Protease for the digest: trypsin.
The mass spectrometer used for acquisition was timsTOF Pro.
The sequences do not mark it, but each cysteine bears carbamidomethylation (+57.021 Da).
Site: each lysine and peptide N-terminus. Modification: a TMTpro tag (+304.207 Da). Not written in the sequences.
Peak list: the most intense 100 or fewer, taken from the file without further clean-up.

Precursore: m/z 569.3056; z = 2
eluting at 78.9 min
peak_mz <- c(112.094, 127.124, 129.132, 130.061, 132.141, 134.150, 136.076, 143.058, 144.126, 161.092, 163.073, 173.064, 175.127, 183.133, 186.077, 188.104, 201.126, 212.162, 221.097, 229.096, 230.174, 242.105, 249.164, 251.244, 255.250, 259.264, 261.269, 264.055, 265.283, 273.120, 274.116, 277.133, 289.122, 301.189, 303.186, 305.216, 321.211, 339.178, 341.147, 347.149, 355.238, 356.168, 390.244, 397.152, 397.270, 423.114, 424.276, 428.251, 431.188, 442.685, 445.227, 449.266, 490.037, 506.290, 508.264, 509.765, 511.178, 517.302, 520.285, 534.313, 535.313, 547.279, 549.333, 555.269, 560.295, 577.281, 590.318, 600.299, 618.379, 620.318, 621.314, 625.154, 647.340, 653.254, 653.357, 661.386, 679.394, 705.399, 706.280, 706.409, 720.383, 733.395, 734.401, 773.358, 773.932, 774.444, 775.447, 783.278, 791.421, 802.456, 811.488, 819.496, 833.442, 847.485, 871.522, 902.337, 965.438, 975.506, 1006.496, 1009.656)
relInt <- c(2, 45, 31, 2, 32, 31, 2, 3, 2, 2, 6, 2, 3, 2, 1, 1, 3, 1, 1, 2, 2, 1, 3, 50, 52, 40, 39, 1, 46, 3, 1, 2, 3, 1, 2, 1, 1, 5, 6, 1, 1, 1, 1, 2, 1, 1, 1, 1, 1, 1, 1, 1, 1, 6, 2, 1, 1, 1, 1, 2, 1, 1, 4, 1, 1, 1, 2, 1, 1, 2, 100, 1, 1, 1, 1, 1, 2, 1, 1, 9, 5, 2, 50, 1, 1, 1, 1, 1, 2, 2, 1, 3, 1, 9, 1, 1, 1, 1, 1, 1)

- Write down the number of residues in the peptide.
  Number of residues: 9.

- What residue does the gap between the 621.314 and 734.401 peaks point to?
  The gap is 113.087, which matches leucine or isoleucine (L/I), residue mass 113.084.

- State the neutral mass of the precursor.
  The calculation (m/z − 1.00728) × 2 returns 1136.597 Da.

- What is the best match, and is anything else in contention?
  1. SGGDILQSG (confident, 98%)

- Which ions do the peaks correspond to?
  m/z 127.124: reporter ion
m/z 129.132: reporter ion
m/z 132.141: reporter ion
m/z 134.150: reporter ion
m/z 163.073: y2
m/z 273.120: y3-H2O
m/z 305.216: whole tag
m/z 449.266: b2
m/z 506.290: b3
m/z 517.302: y5
m/z 560.295: prec-H2O²⁺
m/z 621.314: b4
m/z 706.409: a5
m/z 734.401: b5
m/z 819.496: a6
m/z 847.485: b6

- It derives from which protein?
  Thioredoxin reductase 1, cytoplasmic (A0A8C2M8P0), residues 626 to 634 (shared; other genes: 1).

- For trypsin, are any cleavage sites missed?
  No site was missed.

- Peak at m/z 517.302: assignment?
  The annotation at m/z 517.302 is y5, which stands for the last 5 residues (ILQSG), charge 1+.